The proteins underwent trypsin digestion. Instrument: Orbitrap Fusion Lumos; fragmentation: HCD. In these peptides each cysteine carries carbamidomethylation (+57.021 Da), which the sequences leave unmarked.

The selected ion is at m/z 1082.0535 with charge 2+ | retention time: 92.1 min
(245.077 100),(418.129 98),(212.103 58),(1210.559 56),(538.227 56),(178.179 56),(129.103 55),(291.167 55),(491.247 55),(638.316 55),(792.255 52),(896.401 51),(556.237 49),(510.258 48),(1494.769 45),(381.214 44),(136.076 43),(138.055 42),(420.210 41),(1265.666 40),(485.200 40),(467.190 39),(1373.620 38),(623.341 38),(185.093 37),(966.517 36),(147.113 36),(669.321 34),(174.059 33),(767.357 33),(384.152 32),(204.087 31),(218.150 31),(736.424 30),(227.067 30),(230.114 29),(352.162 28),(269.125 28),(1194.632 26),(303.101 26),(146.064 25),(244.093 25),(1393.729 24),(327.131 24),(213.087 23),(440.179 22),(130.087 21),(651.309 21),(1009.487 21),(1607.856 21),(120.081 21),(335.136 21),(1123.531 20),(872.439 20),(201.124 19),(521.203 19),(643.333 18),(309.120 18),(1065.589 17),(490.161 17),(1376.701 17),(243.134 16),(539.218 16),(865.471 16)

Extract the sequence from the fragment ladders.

Converting the precursor at m/z 1082.0535 (2+) to neutral mass gives 2162.092 Da.

y-ion series, C-terminus onward, starting at 19.018 (water plus a proton):
y1 147.113: +128.095 = K
y2 218.150: +71.037 = A
y3 381.214: +163.064 = Y
y4 510.258: +129.044 = E
y5 623.341: +113.083 = L/I
y6 736.424: +113.083 = L/I
y7 865.471: +129.047 = E
y8 966.517: +101.046 = T
y9 1065.589: +99.072 = V
y10 1194.632: +129.043 = E
y11 1265.666: +71.034 = A
y12 1393.729: +128.063 = Q
y13 1494.769: +101.040 = T
y14 1607.856: +113.087 = L/I
Delta mass, final y ion to intact peptide (MH+): 555.24 = a gap of unknown composition

b ions, from the N-terminus, starting at a proton (1.007):
b2 213.087: +212.080 = maybe D + P; order not shown
b3 327.131: +114.044 = N
b4 384.152: +57.021 = G
b5 485.200: +101.048 = T
b6 556.237: +71.037 = A
b7 669.321: +113.084 = L/I

That gives [gap 212.080]NGTALTQAEVTELLEYAK; these steps do not settle the rest. Mass does not tell L from I, so L stands for either.

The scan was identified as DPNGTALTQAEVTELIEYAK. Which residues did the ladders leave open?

DP weighs 212.080, for the gap of 212.080.
Peptide mass: 2162.074 Da (calculated).

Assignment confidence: 99%
Peak labels: 129.10 y1-18; 130.09 y1-17; 136.08 Y immonium; 147.11 y1; 185.09 a2; 201.12 y2-17; 212.10 internal-PN; 213.09 b2; 218.15 y2; 230.11 internal-TQ; 243.13 internal-EL; 269.13 internal-PNG; 309.12 b3-18; 327.13 b3; 381.21 y3; 384.15 b4; 467.19 b5-18; 485.20 b5; 510.26 y4; 538.23 b6-18; 556.24 b6; 623.34 y5; 651.31 b7-18; 669.32 b7; 736.42 y6; 865.47 y7; 966.52 y8; 1065.59 y9; 1194.63 y10; 1265.67 y11; 1376.70 y12-17; 1393.73 y12; 1494.77 y13; 1607.86 y14